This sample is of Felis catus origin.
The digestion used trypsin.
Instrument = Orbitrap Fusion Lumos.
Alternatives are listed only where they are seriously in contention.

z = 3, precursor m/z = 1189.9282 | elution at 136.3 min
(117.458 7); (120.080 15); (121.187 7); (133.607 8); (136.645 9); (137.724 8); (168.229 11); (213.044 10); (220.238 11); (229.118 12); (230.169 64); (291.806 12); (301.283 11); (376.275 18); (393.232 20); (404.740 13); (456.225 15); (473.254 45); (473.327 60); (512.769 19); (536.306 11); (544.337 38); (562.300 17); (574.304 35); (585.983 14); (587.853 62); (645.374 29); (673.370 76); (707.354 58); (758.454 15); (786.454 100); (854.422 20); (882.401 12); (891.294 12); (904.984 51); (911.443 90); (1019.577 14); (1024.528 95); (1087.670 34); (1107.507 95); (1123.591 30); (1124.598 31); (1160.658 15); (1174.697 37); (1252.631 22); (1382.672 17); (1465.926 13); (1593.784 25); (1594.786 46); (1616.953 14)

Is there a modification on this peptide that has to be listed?
Yes, the peptide bears a TMT 6/10/11-plex tag on the N-terminus, carbamidomethylation on C12, carbamidomethylation on C22, a TMT 6/10/11-plex tag on K23 and a TMT 6/10/11-plex tag on K25.

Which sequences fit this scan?
1. [TMT6plex]-YAQDFGLVEEAC[Carbamidomethyl]FPYTGTDSPC[Carbamidomethyl]K[TMT6plex]PK[TMT6plex], probability 99%

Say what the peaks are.
120.08: imm. F, 229.12: int VE, 230.17: cleaved tag, 376.28: y1, 393.23: b1, 473.33: y2, 544.34: y5^2, 587.85: y6^2, 707.35: b4, 854.42: b5, 904.98: y12^2, 911.44: b6, 1024.53: b7, 1087.67: y5, 1123.59: b8, 1124.60: b8 iso1, 1174.70: y6, 1252.63: b9

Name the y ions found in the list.
y1, y2, y5, y6 and y12.

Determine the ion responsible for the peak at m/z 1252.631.
The peak at m/z 1252.631 is the ion b9, which here means the first 9 residues (YAQDFGLVE), charge 1+.